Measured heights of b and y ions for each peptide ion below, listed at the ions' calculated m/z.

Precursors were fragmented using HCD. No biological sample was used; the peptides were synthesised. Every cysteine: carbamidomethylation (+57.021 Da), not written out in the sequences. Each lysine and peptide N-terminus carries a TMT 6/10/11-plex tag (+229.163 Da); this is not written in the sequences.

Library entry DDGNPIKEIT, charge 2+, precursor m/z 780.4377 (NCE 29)
345.197 (270) (b1)
460.224 (500) (b2)
517.246 (60) (b3)
599.845 (400) (b7++)
631.289 (300) (b4)
664.367 (999) (b8++)
719.450 (110) (y4)
720.909 (669) (b9++)
728.341 (40) (b5)
841.425 (60) (b6)
929.587 (120) (y6)
1043.630 (20) (y7)
1100.651 (100) (y8)
1215.678 (30) (y9)

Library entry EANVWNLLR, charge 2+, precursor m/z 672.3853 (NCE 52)
175.119 (909) (y1)
258.169 (30) (y4++)
288.203 (120) (y2)
359.213 (420) (b1)
401.287 (70) (y3)
430.250 (340) (b2)
515.330 (40) (y4)
544.293 (999) (b3)
643.361 (320) (b4)
701.409 (30) (y5)
800.478 (20) (y6)
829.441 (60) (b5)
943.484 (30) (b6)
985.558 (10) (y8)

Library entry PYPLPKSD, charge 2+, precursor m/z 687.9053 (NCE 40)
327.223 (40) (b1)
443.266 (10) (y6++)
490.286 (460) (b2)
577.871 (40) (b6++)
578.335 (50) (y3)
587.339 (60) (b3)
621.387 (30) (b7++)
675.387 (999) (y4)
700.423 (220) (b4)
788.472 (70) (y5)
885.524 (340) (y6)
1048.588 (50) (y7)

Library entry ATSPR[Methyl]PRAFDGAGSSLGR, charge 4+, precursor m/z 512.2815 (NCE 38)
175.119 (160) (y1)
232.140 (130) (y2)
301.207 (30) (b1)
337.208 (80) (b7+++)
345.224 (130) (y3)
360.887 (20) (b8+++)
378.732 (50) (b5++)
402.255 (40) (b2)
409.910 (20) (b9+++)
432.257 (230) (y4)
448.252 (999) (b10+++)
467.260 (40) (b11+++)
489.287 (130) (b3)
490.939 (30) (b12+++)
509.946 (50) (b13+++)
519.289 (160) (y5)
519.946 (40) (y15+++)
538.956 (90) (b14+++)
548.957 (30) (y16+++)
567.967 (230) (b15+++)
576.310 (440) (y6)
582.640 (40) (y17+++)
605.662 (50) (b16+++)
624.669 (140) (b17+++)
645.831 (130) (y13++)
647.347 (80) (y7)
671.875 (20) (b10++)
704.369 (569) (y8)
819.396 (40) (y9)
851.447 (30) (b15++)

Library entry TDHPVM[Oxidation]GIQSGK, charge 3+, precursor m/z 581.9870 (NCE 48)
292.156 (160) (b3++)
331.218 (70) (b1)
340.682 (40) (b4++)
376.276 (90) (y1)
390.216 (40) (b5++)
433.297 (170) (y2)
446.245 (999) (b2)
463.734 (20) (b6++)
520.329 (220) (y3)
583.304 (749) (b3)
648.388 (100) (y4)
680.357 (20) (b4)
761.472 (10) (y5)
779.425 (20) (b5)
818.493 (40) (y6)

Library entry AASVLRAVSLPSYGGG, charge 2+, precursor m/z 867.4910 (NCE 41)
133.061 (140) (y2)
190.082 (290) (y3)
301.207 (759) (b1)
353.146 (360) (y4)
372.244 (380) (b2)
440.178 (110) (y5)
459.276 (539) (b3)
499.321 (160) (b8++)
537.230 (639) (y6)
542.837 (529) (b9++)
558.345 (999) (b4)
599.379 (320) (b10++)
647.906 (230) (b11++)
650.314 (40) (y7)
671.429 (539) (b5)
691.422 (380) (b12++)
772.954 (90) (b13++)
801.464 (110) (b14++)
827.530 (110) (b6)
829.975 (50) (b15++)
898.567 (70) (b7)
997.636 (80) (b8)
1063.553 (60) (y11)
1084.668 (170) (b9)
1176.637 (70) (y12)
1197.752 (180) (b10)
1275.706 (70) (y13)
1362.738 (170) (y14)
1381.836 (40) (b12)
1433.775 (170) (y15)

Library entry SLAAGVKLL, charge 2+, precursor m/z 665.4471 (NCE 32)
317.202 (400) (b1)
430.286 (440) (b2)
501.323 (450) (b3)
543.358 (889) (b7++)
572.361 (330) (b4)
599.900 (999) (b8++)
602.444 (290) (y3)
629.382 (170) (b5)
701.512 (70) (y4)
728.450 (240) (b6)
758.534 (310) (y5)
829.571 (330) (y6)
900.608 (320) (y7)
1013.692 (150) (y8)

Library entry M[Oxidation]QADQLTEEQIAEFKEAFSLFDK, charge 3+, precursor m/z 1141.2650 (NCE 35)
376.276 (999) (y1)
377.206 (90) (b1)
491.303 (170) (y2)
505.264 (40) (b2)
638.371 (250) (y3)
691.328 (190) (b4)
751.455 (120) (y4)
771.950 (140) (y9++)
819.387 (100) (b5)
838.487 (250) (y5)
845.484 (240) (y10++)
910.006 (110) (y11++)
932.471 (100) (b6)
945.524 (170) (y12++)
985.556 (210) (y6)
1002.066 (80) (y13++)
1033.519 (60) (b7)
1056.593 (240) (y7)
1066.096 (100) (y14++)
1130.617 (100) (y15++)
1162.561 (40) (b8)
1183.601 (70) (b16++)
1185.635 (190) (y8)
1195.138 (90) (y16++)
1245.662 (140) (y17++)
1302.204 (90) (y18++)
1366.233 (120) (y19++)
1419.662 (50) (b10)
1459.265 (60) (y21++)
1523.295 (70) (y22++)
1523.760 (90) (b22++)
1542.893 (60) (y9)
1603.783 (60) (b12)
1689.962 (50) (y10)
1890.041 (50) (y12)

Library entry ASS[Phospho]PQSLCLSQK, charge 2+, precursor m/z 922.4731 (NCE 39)
301.207 (999) (b1)
376.276 (879) (y1)
388.239 (549) (b2)
504.334 (430) (y2)
591.366 (749) (y3)
704.450 (300) (y4)
864.481 (609) (y5)
977.565 (120) (y6)
1064.597 (170) (y7)
1289.708 (190) (y9)

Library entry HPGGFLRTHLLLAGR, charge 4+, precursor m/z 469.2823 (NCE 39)
175.119 (390) (y1)
184.118 (90) (b1++)
232.140 (90) (y2)
232.645 (20) (b2++)
261.155 (90) (b3++)
289.666 (40) (b4++)
303.178 (300) (y3)
363.200 (30) (b5++)
367.229 (999) (b1)
390.248 (40) (y7++)
411.567 (50) (b9+++)
416.262 (589) (y4)
419.742 (190) (b6++)
440.772 (20) (y8++)
497.793 (60) (b7++)
503.300 (80) (y14+++)
521.303 (30) (b3)
529.346 (410) (y5)
548.330 (80) (b13+++)
567.337 (60) (b14+++)
575.364 (60) (y10++)
578.325 (40) (b4)
616.846 (519) (b9++)
642.430 (90) (y6)
648.899 (30) (y11++)
673.388 (100) (b10++)
677.409 (180) (y12++)
705.920 (400) (y13++)
754.446 (40) (y14++)
779.489 (40) (y7)
838.477 (50) (b6)
880.536 (40) (y8)